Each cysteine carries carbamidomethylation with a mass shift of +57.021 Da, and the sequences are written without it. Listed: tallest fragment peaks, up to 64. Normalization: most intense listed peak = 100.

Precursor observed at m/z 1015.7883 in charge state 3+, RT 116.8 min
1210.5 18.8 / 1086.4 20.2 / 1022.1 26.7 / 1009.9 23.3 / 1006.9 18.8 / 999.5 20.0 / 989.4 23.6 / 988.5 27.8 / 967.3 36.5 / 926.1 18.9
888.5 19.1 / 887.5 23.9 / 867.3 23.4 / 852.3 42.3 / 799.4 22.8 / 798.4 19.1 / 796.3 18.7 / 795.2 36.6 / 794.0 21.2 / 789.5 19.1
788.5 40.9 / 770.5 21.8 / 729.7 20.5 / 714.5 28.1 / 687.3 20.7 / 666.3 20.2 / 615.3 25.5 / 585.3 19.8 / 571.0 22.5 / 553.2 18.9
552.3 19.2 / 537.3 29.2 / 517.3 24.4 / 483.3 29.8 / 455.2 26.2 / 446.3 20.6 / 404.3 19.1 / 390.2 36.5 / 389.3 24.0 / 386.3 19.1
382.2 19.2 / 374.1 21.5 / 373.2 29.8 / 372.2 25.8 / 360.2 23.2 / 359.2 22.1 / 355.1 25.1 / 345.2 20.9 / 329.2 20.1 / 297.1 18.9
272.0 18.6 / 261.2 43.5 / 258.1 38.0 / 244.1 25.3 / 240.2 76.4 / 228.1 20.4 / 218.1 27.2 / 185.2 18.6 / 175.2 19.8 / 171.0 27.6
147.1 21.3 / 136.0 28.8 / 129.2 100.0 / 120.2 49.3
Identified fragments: 147.1 is y1 | 261.2 is y3 | 390.2 is y4 | 537.3 is y5 | 666.3 is y6 | 795.2 is y7 | 852.3 is y8 | 967.3 is y9 | 1210.5 is y12 | 729.7 is y14^2+ | 1022.1 is y19^2+ | 258.1 is b2 | 373.2 is b3 | 687.3 is b7 | 867.3 is b16^2+ | 129.2 is y1-18 | 244.1 is y3-17 | 372.2 is y4-18 | 240.2 is b2-18 | 355.1 is b3-18 | 483.3 is b5-18 | 345.2 is a3 | 794.0 is b15^2+ or b23^3+ | 120.2 is immonium F | 796.3 is y7 iso1
Match: EKDGAADAEDRVTIDFTGSVDGEEFEGGK at M+1
Confidence: 85%
Alternatives: anything else (confidence 15%)
Formula: C127H194N34O53; Matched intensity: 49%; Bonds covered: 15 of 28; Measured neutral mass: 3044.343 Da (M+1 peak); Order not fixed by the main ion series: E1-K2, G4-D7, A8-D10, R11-D15, G18-V20

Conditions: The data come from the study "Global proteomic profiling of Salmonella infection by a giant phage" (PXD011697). The sample comes from Salmonella phage SPN3US. The sample: material: cells; medium: M9CA medium with glucose. Proteins were cut into peptides with trypsin. Acquisition instrument: Orbitrap Fusion Lumos. Fragment masses are of low resolution, good to about 0.5 m/z.